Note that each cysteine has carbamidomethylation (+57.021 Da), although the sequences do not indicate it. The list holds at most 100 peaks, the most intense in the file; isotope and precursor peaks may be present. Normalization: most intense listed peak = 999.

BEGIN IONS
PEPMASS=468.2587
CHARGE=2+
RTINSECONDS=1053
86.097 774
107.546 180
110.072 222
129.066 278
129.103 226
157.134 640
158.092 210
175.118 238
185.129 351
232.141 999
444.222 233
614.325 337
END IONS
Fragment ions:
- y1 +R, 175.118
- y2 +G, 232.141
- y4 +PD, 444.222
- y6 +AV, 614.325
- b2 +AL, 185.129
- y1-NH3, 158.092
- a2, 157.134
- immonium L/I, 86.097
- immonium H, 110.072
Matches:
1. ALHAVPDGR (confident, 99%)
Elemental formula: C40H66N14O12; Theoretical neutral mass: 934.4985 Da; Precursor error: +4.7 ppm; Matched intensity: 85%; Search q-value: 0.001; Order not shown by the fragments: A1-L2, A4-V5, P6-D7

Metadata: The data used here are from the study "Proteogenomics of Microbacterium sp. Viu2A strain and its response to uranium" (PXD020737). Species of origin: Microbacterium sp. Sample details: strain: Viu2A. Digestion was done with trypsin. The instrument used was Q Exactive HF.